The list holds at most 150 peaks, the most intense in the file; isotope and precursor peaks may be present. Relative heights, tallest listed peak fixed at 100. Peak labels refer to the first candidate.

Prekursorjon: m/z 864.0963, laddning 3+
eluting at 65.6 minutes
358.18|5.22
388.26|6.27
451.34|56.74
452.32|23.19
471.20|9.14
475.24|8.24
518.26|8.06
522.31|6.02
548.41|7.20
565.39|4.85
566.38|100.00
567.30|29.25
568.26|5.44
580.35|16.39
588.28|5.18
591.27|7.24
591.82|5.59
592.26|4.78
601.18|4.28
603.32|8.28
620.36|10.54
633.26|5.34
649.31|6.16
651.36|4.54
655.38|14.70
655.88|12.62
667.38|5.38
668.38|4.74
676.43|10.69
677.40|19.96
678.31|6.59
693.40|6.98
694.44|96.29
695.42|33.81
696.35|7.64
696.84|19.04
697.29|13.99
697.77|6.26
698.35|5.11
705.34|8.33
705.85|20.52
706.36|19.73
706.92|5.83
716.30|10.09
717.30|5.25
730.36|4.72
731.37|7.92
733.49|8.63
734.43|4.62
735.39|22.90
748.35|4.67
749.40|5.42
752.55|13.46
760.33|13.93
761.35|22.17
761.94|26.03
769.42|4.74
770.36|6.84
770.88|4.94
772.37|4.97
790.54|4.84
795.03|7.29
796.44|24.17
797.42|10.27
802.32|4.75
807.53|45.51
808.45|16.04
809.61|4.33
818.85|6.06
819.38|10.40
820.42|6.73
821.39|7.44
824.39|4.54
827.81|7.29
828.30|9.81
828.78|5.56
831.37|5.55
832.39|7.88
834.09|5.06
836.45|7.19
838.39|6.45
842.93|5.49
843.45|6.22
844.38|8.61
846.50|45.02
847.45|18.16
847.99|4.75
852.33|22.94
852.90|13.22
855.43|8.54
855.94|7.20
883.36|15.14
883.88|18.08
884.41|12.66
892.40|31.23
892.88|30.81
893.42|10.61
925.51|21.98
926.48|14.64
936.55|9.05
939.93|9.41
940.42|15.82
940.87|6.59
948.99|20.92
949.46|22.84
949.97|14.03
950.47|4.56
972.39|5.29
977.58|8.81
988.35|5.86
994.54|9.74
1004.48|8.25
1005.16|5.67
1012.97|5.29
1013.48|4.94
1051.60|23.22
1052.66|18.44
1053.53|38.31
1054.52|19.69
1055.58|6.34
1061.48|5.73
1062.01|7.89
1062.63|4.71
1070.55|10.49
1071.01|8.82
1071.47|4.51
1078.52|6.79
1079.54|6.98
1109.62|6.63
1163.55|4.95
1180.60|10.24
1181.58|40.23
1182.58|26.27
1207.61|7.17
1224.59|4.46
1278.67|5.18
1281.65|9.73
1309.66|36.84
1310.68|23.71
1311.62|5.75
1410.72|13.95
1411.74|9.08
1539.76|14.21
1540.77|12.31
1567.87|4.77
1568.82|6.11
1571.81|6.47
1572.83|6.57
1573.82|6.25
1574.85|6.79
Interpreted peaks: 451.34: y1 +K[TMTpro]; 566.38: y2 +D; 694.44: y3 +Q; 807.53: y4 +L; 936.55: y5 +E; 1051.60: y6 +D; 1180.60: y7 +E; 1281.65: y8 +T; 705.34: y9++ +Q; 769.42: y10++ +Q; 580.35: b2 +[TMTpro]-FQ; 667.38: b3 +S; 796.44: b4 +E; 925.51: b5 +E; 1053.53: b6 +Q; 1181.58: b7 +Q; 1309.66: b8 +Q; 655.38: b8++; 1410.72: b9 +T; 1539.76: b10 +E; 770.36: b10++; 892.40: b12++ +DE; 948.99: b13++ +L; 1012.97: b14++ +Q; 548.41: y2-H2O; 676.43: y3-H2O; 677.40: y3-NH3; 790.54: y4-NH3; 939.93: b13-H2O++; 567.30: y2 isotope; 678.31: y3-NH3 isotope; 695.42: y3 isotope; 797.42: b4 isotope; 808.45: y4 isotope; 926.48: b5 isotope; 1052.66: y6 isotope; 1054.52: b6 isotope; 1182.58: b7 isotope; 1310.68: b8 isotope; 1411.74: b9 isotope; 1540.77: b10 isotope
Sequence: [TMTpro]-FQSEEQQQTEDELQDK[TMTpro] (confidence 0.99)
PTMs: a TMTpro tag on the N-terminus and a TMTpro tag on K16; Precursor error: -0.8 ppm; Intensity explained: 48%; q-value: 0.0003; Protein: Beta-casein (CSN2, P02666); Location: 48-63; Species: Bos taurus; Stretches of unproven order: F1-Q2

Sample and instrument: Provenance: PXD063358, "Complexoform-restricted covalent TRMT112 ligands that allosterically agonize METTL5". This one is from Homo sapiens. Sample details: strain: Ramos; material: cells; extract: streptavidin enrichment of probe-labelled proteins (protein-directed ABPP); method: TMT multiplex, MS3, Orbitrap; multiplexed conditions: DMSO or competitors FWG-1A, FWG-1B, FWG-2A, FWG-2B (50 µM, 3 h) followed by alkyne probes FWG-3A, FWG-3B, FWG-4A, FWG-4B (10 µM, 1 h); fraction: 03. Protease used: trypsin. These are CID spectra. Fragments were measured at unit resolution, so match them within 0.5 m/z.